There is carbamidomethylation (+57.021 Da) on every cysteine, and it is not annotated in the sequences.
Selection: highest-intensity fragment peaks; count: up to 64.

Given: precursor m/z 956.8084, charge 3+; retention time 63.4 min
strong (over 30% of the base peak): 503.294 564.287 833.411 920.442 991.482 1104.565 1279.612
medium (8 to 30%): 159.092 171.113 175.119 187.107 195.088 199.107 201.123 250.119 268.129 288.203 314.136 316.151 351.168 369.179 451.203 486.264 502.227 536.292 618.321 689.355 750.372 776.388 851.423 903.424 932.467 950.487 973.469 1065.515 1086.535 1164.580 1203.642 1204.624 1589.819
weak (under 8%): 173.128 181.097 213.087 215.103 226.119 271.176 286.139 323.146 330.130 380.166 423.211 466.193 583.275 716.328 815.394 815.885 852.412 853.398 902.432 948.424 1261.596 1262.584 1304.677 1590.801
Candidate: GHQGAIWTVDVDPTSTVLASGSADNTIR
P(correct): 99%
Elemental formula: C122H194N36O44; Calculated monoisotopic mass: 2867.4050 Da; From protein: Eukaryotic translation initiation factor 3 subunit I (TIF34, A0A175VYL3); Protein's organism: Madurella mycetomatis; Observed mass: 2867.403 Da
Assignments: y1+ at 175.12, y2+ at 288.20, y4+ at 503.29, y5+ at 618.32, y6+ at 689.36, y7+ at 776.39, y8+ at 833.41, y9+ at 920.44, y10+ at 991.48, y11+ at 1104.57, y12+ at 1203.64, y13+ at 1304.68, y16+ at 1589.82, b2+ at 195.09, b3+ at 323.15, b4+ at 380.17, b5+ at 451.20, b6+ at 564.29, b7+ at 750.37, b8+ at 851.42, b9+ at 950.49, b10+ at 1065.52, b11+ at 1164.58, b12+ at 1279.61, y2-NH3+ at 271.18, y4-NH3+ at 486.26, y8-H2O+ at 815.39, y9-H2O+ at 902.43, y9-NH3+ at 903.42, y10-H2O+ at 973.47, y11-H2O+ at 1086.54, b9-H2O+ at 932.47, b12-H2O+ at 1261.60, b12-NH3+ at 1262.58, a5+ at 423.21, a6+ at 536.29, internal-PT-CO at 171.11, internal-TV-CO at 173.13, internal-PT-H2O at 181.10, internal-VD-CO at 187.11, internal-PT at 199.11, internal-TV at 201.12, internal-DP at 213.09, internal-VD at 215.10, internal-PTS-H2O at 268.13, internal-PTS at 286.14, internal-DPT at 314.14, internal-TVD at 316.15, internal-DVD at 330.13, internal-WTVD at 502.23, imm W at 159.09

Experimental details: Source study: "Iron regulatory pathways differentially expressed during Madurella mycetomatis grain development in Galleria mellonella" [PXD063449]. The material is from Madurella mycetomatis. Mycelia grown 7 days in iron-deplete medium, ground in liquid nitrogen, SDS lysis, FASP tryptic digest; 250 ng peptides on Dionex RSLCnano with Q Exactive, 2 h 13 min gradient, Top15 DDA; Proteome Discoverer search. Proteins were proteolysed with trypsin. Data were collected with HCD fragmentation on Q Exactive.